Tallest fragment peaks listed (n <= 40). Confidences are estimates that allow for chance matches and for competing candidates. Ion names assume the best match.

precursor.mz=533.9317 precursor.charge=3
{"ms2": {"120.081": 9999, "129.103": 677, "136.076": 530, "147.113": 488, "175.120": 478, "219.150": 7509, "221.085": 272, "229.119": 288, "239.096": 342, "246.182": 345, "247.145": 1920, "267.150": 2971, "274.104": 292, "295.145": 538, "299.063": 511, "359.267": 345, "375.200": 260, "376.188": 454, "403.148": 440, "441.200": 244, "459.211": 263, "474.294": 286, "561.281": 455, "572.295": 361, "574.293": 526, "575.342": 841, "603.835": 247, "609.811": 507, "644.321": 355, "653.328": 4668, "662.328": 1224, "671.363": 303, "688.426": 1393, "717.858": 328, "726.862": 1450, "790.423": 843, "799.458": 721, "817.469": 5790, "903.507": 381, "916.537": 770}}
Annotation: 175.12 y1 +R; 375.20 y3 +AE; 561.28 y4 +W; 662.33 y5 +T; 790.42 y6 +K; 903.51 y7 +L; 574.29 y9++ +DE; 609.81 y10++ +A; 653.33 y11++ +S; 726.86 y12++ +F; 295.15 b2 +FF; 644.32 y5-H2O; 717.86 y12-H2O++; 267.15 a2; 274.10 int SAD; 403.15 int SADE; 120.08 imm F
Rank 1: FFSADELKTWAER, probability 99%
Modified residues: none
Elemental formula: C74H106N18O22
Calculated mass: 1598.7729 Da
Error: +0.2 ppm
Explained intensity: 51%
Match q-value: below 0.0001
Residues whose order the peaks leave open: D5-E6, A11-E12

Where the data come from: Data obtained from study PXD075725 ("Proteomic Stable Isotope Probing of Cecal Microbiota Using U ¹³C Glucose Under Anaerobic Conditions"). Conditions of this sample: organism: mouse cecal microbiota; treatment: 100% U-13C glucose labelling; medium: deoxygenated M9 medium with 0.3 g/L sodium thioglycolate; setting: anaerobic incubation. Digest: trypsin. Spectra from Orbitrap Fusion Lumos, fragmentation method HCD.